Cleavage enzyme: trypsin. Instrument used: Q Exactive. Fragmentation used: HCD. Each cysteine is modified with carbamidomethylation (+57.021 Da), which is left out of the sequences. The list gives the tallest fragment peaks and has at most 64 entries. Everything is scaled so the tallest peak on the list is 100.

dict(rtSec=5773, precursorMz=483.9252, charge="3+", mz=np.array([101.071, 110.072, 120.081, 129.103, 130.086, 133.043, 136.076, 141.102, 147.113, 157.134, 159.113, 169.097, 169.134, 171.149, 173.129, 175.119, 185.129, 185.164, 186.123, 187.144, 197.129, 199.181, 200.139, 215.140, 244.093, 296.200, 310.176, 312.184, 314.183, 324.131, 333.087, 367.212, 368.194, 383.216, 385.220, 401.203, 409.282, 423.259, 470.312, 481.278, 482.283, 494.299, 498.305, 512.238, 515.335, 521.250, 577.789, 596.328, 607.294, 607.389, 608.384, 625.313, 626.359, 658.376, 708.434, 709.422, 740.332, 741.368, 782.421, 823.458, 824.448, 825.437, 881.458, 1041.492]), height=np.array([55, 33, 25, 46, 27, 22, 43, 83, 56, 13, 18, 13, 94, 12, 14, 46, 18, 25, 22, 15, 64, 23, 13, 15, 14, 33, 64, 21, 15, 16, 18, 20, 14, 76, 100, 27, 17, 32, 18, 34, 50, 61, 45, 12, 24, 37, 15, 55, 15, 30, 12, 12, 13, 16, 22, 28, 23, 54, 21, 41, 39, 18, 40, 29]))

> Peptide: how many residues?
Peptide length = 13 residues.

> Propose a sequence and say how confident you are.
PVVLCGDLNVAHR [99%]

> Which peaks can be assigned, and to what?
110.072: immonium H, 133.043: immonium C(cam), 169.134: a2, 175.119: y1, 197.129: b2, 296.200: b3, 312.184: y2, 333.087: internal-CGD, 383.216: y3, 409.282: b4, 482.283: y4, 512.238: y9-H2O++, 521.250: y9++, 577.789: y10++, 596.328: y5, 709.422: y6, 741.368: b7, 824.448: y7, 881.458: y8, 1041.492: y9

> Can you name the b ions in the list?
b2, b3, b4 and b7.

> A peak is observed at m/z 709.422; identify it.
The signal at m/z 709.422 corresponds to y6, namely the last 6 residues (LNVAHR), charge 1+.

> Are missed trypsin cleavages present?
Missed sites: 0.